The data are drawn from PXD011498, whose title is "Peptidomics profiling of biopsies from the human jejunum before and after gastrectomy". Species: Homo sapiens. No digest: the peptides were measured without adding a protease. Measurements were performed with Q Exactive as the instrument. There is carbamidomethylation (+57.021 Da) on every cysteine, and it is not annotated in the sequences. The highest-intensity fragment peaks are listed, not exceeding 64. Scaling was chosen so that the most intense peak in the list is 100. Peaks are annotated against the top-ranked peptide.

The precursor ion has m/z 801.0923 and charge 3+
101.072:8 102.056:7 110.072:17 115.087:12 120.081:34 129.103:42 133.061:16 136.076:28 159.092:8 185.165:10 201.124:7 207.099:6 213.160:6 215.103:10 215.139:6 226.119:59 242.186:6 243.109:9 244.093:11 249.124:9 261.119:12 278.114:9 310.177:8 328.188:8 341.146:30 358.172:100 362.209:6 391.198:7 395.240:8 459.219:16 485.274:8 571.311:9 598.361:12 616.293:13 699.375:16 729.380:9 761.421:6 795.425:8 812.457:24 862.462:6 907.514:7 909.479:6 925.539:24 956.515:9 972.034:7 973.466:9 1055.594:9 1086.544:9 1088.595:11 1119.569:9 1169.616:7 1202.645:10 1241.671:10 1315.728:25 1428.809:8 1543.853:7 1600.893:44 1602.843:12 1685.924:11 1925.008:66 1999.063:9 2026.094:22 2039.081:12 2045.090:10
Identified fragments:
m/z 133.06: y1
m/z 261.12: y2
m/z 358.17: y3
m/z 459.22: y4
m/z 973.47: y8
m/z 1086.54: y9
m/z 795.43: y13++
m/z 215.10: b2
m/z 328.19: b3
m/z 571.31: b5
m/z 699.38: b6
m/z 812.46: b7
m/z 925.54: b8
m/z 1088.60: b9
m/z 1202.65: b10
m/z 1315.73: b11
m/z 1428.81: b12
m/z 1685.92: b14
m/z 972.03: b16++
m/z 243.11: y2-H2O
m/z 244.09: y2-NH3
m/z 341.15: y3-NH3
m/z 310.18: b3-H2O
m/z 907.51: b8-H2O
m/z 2026.09: b17-H2O
m/z 215.14: TL internal
m/z 226.12: PQ internal
m/z 242.19: LK internal
m/z 278.11: YN internal
m/z 391.20: IYN internal
m/z 485.27: LKDQ internal
m/z 101.07: immonium Q
m/z 102.06: immonium E
m/z 136.08: immonium Y
Leading candidate: [+42.0106]-ATLKDQLIYNLLKEEQTPQN (confidence 99%)
Mods: acetylation on the N-terminus
Formula: C106H173N27O36
Calculated mass: 2400.2537 Da
Precursor error: +0.6 ppm
Bonds covered: 15 of 19
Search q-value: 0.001
From protein: L-lactate dehydrogenase A chain (LDHA, P00338)
Location: 2-21
Taxon: Homo sapiens
Measured neutral mass: 2400.255 Da
Order taken from the database: A1-T2, K4-D5, K13-E14, E15-Q16